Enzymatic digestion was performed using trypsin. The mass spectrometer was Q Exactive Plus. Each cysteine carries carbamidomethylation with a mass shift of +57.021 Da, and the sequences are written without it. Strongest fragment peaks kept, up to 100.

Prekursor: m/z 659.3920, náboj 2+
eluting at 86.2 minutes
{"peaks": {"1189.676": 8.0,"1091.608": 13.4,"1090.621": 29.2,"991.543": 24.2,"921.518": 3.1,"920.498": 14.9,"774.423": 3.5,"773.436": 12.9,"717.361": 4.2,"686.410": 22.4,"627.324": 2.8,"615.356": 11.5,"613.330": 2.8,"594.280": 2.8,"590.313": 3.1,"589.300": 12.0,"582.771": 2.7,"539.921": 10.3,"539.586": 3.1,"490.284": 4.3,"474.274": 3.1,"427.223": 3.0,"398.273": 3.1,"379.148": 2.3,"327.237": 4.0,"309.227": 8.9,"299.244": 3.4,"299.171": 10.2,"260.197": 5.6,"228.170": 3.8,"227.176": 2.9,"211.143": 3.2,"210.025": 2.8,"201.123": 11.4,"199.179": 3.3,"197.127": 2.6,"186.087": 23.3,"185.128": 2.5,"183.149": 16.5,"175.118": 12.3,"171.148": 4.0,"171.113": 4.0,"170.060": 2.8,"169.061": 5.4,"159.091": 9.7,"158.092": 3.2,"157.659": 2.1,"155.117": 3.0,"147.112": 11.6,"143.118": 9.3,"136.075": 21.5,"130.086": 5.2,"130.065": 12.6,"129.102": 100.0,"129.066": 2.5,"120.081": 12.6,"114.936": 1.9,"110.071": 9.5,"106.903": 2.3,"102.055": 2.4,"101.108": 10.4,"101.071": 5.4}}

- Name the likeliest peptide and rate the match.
  KVVAFSPVTELK
Estimated confidence: 99%

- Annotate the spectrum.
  [(101.108, "a1"), (102.055, "E immonium"), (120.081, "F immonium"), (129.102, "y1-H2O"), (130.086, "y1-NH3"), (147.112, "y1"), (211.143, "b2-NH3"), (228.170, "b2"), (260.197, "y2"), (299.244, "a3"), (309.227, "b3-H2O"), (327.237, "b3"), (398.273, "b4"), (490.284, "y4"), (615.356, "b6-NH3"), (686.410, "y6"), (773.436, "y7"), (920.498, "y8"), (991.543, "y9"), (1090.621, "y10"), (1189.676, "y11")]